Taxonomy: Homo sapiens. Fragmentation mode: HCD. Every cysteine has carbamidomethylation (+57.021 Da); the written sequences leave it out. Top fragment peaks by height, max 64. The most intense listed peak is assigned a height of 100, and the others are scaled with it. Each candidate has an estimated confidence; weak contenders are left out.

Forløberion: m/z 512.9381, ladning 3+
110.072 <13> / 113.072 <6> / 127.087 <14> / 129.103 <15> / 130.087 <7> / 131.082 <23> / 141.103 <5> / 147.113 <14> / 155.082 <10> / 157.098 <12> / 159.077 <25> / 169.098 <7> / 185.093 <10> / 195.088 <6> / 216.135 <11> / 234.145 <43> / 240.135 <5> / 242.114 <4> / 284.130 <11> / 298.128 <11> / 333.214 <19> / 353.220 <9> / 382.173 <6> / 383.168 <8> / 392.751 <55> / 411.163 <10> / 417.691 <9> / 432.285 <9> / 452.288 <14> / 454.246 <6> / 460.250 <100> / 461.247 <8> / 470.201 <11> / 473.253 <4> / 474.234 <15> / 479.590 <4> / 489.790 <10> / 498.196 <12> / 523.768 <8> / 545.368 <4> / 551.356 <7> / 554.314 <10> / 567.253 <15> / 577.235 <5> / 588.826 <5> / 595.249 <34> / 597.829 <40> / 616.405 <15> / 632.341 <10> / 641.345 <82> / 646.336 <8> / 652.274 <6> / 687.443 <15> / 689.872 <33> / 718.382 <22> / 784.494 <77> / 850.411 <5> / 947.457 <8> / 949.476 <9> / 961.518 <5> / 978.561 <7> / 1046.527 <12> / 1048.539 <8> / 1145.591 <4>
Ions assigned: 110.072 (immonium H), 127.087 (internal-GP-CO), 129.103 (y1-H2O), 130.087 (y1-NH3), 131.082 (a2), 141.103 (internal-PA-CO), 147.113 (y1), 155.082 (internal-GP), 157.098 (internal-PS-CO), 159.077 (b2), 169.098 (internal-PA), 185.093 (internal-PS), 195.088 (internal-GH), 216.135 (y2-H2O), 234.145 (y2), 240.135 (internal-PAA), 242.114 (internal-GPS), 333.214 (y3), 353.220 (internal-PAAL), 392.751 (y8++), 411.163 (internal-SEGH), 432.285 (y4), 452.288 (internal-PAALV), 460.250 (y14+++), 489.790 (y10++), 545.368 (y5), 551.356 (internal-PAALVV), 554.314 (y11++), 588.826 (y12-H2O++), 595.249 (internal-PSSEGH), 597.829 (y12++), 616.405 (y6), 632.341 (y13-H2O++), 641.345 (y13++), 687.443 (y7), 689.872 (y14++), 718.382 (y15++), 784.494 (y8)
Sequence: TGPSSEGHPAALVVSK
Assignment confidence: 99%
Modifications: none; Calculated monoisotopic mass: 1535.7944 Da; Precursor error: -1.2 ppm; Matched intensity: 79%; Bond coverage: 14 of 15; Protein match: Protein FAM234B (FAM234B, A2RU67); Location: 564-579; Protein's organism: Homo sapiens; Measured neutral mass: 1535.792 Da; Order taken from the database: G7-H8